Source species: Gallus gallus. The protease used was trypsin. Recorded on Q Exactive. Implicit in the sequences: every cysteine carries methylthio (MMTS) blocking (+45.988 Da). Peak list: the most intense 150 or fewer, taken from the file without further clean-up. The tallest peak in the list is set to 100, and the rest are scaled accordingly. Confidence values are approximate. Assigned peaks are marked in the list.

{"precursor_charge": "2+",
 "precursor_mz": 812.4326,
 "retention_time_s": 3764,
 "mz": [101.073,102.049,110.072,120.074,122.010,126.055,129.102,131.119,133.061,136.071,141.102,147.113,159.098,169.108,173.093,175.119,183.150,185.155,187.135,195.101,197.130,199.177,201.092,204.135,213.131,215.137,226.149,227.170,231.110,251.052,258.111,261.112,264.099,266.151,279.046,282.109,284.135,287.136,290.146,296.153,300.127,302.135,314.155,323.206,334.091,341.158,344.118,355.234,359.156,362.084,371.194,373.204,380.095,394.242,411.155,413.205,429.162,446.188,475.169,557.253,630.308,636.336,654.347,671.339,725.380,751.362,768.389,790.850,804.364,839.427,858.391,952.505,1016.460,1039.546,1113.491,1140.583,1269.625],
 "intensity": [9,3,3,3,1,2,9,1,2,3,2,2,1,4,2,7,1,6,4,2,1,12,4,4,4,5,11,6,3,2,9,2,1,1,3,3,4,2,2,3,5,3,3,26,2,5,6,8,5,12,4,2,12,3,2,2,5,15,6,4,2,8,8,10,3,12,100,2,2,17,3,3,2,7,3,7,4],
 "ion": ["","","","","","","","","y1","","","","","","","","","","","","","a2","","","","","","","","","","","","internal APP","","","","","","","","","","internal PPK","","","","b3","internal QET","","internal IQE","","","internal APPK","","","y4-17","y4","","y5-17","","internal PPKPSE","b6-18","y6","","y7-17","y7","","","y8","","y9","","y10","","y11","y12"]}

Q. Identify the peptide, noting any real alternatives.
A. IIQETSLAPPKPSEN
Estimated probability: 99%

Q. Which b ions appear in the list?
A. b3.